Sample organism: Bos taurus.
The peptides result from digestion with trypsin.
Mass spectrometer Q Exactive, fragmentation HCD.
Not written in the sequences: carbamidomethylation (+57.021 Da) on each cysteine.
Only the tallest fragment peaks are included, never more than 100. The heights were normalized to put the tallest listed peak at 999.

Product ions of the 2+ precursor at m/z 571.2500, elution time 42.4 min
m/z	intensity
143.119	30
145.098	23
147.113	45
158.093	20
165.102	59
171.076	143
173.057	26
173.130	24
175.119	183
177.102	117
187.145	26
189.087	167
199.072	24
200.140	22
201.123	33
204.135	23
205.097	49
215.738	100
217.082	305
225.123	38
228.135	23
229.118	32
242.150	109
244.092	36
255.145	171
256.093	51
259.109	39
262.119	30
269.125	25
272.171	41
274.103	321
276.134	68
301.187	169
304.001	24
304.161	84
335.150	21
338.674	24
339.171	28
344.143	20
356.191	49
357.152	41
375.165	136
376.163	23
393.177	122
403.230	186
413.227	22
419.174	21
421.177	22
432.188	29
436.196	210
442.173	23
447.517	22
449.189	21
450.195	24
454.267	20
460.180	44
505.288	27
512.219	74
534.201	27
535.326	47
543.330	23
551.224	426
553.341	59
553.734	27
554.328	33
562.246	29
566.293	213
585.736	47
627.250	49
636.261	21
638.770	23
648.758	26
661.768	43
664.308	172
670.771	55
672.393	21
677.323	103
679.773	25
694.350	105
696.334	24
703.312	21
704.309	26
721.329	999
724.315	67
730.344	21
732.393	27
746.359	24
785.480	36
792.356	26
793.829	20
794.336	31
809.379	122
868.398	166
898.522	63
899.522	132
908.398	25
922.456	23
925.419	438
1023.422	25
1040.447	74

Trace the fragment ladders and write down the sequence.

The precursor sits at m/z 571.2500 with charge 2+, so the neutral mass is 1140.485 Da.

Reading from the C-terminal end, the y series starts at water plus a proton (19.018):
y1 175.119: +156.101 = R
y2 335.150: +160.031 = C(+57.02)
y3 436.196: +101.046 = T
y4 551.224: +115.028 = D
y5 664.308: +113.084 = L/I
y6 721.329: +57.021 = G
y7 868.398: +147.069 = F
y8 925.419: +57.021 = G
y9 1040.447: +115.028 = D
Interval from the last y ion to the full peptide (MH+): 101.05 = T

The b-ion series, read from the N-terminus, with a start of 1.007 (one proton):
b2 217.082: +216.075 = a gap that may be D + T, or E + S (this step gives no order)
b3 274.103: +57.021 = G

Assigned peptide TDGFGIDTCR, theoretical mass 1140.487 Da. These steps cannot tell L from I.

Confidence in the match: secure, 99%
Ion assignments: y1 (175.119), y2 (335.150), y3 (436.196), y4 (551.224), y5 (664.308), y6 (721.329), y7 (868.398), y8 (925.419), y9 (1040.447), b2 (217.082), b3 (274.103), y1-NH3 (158.093), y3-NH3 (419.174), y4-NH3 (534.201), y6-NH3 (704.309), y8-NH3 (908.398), y9-NH3 (1023.422), b2-H2O (199.072), b3-H2O (256.093), b5-H2O (460.180), a2 (189.087), precursor-H2O++ (562.246), internal DG (173.057), internal GF-CO (177.102), internal ID-CO (201.123), internal GF (205.097), internal ID (229.118), internal GFG (262.119)
Likely co-fragmented peptide: FQSSHHPSDM(+15.99)TSLDQYVER (4+, m/z 570.75): b2 (276.134), y2 (304.161), y3 (403.230), b4 (450.195), y4 (566.293), y5 (694.350), b6 (724.315), y6 (809.379)